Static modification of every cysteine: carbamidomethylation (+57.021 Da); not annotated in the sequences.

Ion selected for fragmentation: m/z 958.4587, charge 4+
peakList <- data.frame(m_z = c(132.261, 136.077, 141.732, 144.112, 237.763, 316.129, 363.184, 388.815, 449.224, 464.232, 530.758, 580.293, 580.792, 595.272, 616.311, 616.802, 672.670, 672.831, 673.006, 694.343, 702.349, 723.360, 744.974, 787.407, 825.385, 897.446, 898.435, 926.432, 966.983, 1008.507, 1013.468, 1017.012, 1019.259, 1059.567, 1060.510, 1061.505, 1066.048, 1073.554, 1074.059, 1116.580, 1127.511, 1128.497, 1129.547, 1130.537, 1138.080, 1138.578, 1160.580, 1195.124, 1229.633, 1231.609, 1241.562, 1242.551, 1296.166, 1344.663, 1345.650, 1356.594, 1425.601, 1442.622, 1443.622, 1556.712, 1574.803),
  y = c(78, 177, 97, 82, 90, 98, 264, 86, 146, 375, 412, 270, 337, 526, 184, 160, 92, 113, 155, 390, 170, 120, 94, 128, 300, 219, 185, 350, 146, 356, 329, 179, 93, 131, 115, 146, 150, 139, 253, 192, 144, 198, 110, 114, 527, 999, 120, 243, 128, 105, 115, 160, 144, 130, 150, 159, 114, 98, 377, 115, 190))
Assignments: {"363.184": "y_3", "464.232": "y_4", "595.272": "y_5", "694.343": "y_6", "825.385": "y_7", "926.432": "y_8", "1013.468": "y_9", "1127.511": "y_10", "1241.562": "y_11", "1356.594": "y_12", "1443.622": "y_13", "1556.712": "y_14", "897.446": "b_8", "449.224": "b_8^2", "1060.510": "b_9", "530.758": "b_9^2", "580.293": "b_10^2", "1344.663": "b_12", "672.831": "b_12^2", "723.360": "b_13^2", "787.407": "b_14^2", "1017.012": "b_19^2", "1073.554": "b_20^2", "1138.080": "b_21^2", "1425.601": "y_13-H2O", "1008.507": "b_19-NH3^2", "1229.633": "b_23-NH3^2", "316.129": "internal NNS", "136.077": "immonium Y", "580.792": "b_10^2 isotope", "1061.505": "b_9 isotope", "1074.059": "b_20^2 isotope", "1138.578": "b_21^2 isotope"}
Candidate peptides:
  HRLNSTGMYVANTKPGGFTIEISN[+0.9840]NNSTMVMTGMR - 0.55
  HRLNSTGMYVANTKPGGFTIEISNN[+0.9840]NSTMVMTGMR - 0.25
  HRLNSTGMYVANTKPGGFTIEISNNN[+0.9840]STMVMTGMR - 0.10
Localization is not certain.
Measured neutral mass: 3829.806 Da

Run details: Protein cleavage by trypsin. Instrument: Orbitrap Exploris 480 (fragmentation by HCD).